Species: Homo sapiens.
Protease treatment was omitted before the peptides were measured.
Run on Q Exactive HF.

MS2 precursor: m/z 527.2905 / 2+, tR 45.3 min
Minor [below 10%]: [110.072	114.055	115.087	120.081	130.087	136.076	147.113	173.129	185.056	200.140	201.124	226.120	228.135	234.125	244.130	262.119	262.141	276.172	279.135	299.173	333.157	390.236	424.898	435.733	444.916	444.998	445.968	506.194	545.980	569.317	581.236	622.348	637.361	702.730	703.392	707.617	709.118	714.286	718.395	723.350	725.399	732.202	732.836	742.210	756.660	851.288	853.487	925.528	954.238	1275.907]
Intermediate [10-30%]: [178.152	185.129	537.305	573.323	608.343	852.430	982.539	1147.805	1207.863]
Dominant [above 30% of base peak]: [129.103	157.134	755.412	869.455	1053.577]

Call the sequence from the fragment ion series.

For the precursor at m/z 527.2905 in charge state 2+, the neutral mass is 1052.566 Da.

y series, read from the C-terminus, beginning at water plus a proton (19.018):
y1 147.113: +128.095 = K
y2 262.141: +115.028 = D
y3 390.236: +128.095 = K
y4 537.305: +147.069 = F
y5 608.343: +71.038 = A
y6 755.412: +147.069 = F
y7 869.455: +114.043 = N
y8 982.539: +113.084 = L/I
End of the y ladder to MH+: 71.03 = A

b ladder (N-terminus first), start = proton (1.007):
b2 185.129: +184.122 = perhaps A + L/I (order unknown)
b3 299.173: +114.044 = N

We match the spectrum to ALNFAFKDK, calculated mass 1052.565 Da. The steps do not tell L from I, so the letters chosen there are not shown by the ladders.

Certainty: 99%
Peak identities:
Imm-F 120.081
y1-H2O 129.103
y1-NH3 130.087
y1 147.113
a2 157.134
b2 185.129
internal-LN-CO 200.140
internal-LN 228.135
internal-NF-CO 234.125
y2-H2O 244.130
internal-NF 262.119
y2 262.141
internal-FK 276.172
b3 299.173
internal-NFA 333.157
y3 390.236
y4 537.305
y5 608.343
y6 755.412
y7-NH3 852.430
y7 869.455
y8 982.539
precursor 1053.577